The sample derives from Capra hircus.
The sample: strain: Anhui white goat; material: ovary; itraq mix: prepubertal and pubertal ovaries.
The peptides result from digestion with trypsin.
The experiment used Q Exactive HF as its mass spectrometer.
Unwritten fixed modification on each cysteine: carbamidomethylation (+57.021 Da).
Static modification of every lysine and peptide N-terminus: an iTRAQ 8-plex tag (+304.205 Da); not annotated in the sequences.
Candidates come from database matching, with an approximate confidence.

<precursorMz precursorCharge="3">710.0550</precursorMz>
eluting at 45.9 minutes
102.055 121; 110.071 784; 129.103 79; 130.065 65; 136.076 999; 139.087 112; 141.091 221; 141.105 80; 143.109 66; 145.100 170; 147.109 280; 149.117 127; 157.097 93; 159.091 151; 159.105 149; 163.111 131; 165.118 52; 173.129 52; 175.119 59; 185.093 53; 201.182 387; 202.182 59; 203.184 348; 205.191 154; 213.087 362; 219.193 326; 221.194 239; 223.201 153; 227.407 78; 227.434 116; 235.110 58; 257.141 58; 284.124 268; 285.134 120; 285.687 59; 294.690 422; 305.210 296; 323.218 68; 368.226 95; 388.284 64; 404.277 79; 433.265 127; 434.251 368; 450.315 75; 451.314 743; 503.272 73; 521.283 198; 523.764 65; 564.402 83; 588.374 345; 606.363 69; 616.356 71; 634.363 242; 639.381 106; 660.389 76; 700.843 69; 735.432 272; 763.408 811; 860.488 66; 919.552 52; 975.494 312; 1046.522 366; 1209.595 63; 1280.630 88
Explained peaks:
- 136.076: imm. Y
- 763.408: b(4)
- 110.071: imm. H
- 451.314: y(1)
- 294.690: y(2)²⁺
- 434.251: b(1)
- 1046.522: b(7)
- 213.087: int. PD
- 588.374: y(2)
- 975.494: b(6)
- 305.210: tag ion
- 735.432: y(3)
- 284.124: int. PDA
- 634.363: b(3)
- 521.283: b(2)
- 102.055: imm. E
- 285.134: int. FH
- 368.226: y(3)²⁺
- 1280.630: b(9)
- 503.272: b(2)-H2O
- 616.356: b(3)-H2O
- 606.363: a(3)
- 1209.595: b(8)
- 919.552: y(5)
Best match: ESLEPDAYALFHK
Assignment confidence: secure
Modified residues: only the fixed ones | Calculated monoisotopic mass: 2127.1462 Da | Precursor mass error: -1.4 ppm | Bonds covered: 11 of 12 | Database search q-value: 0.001 | Source protein: E3 ubiquitin-protein ligase RNF31 (RNF31, A0A452G9V5) | Neutral mass: 2127.143 Da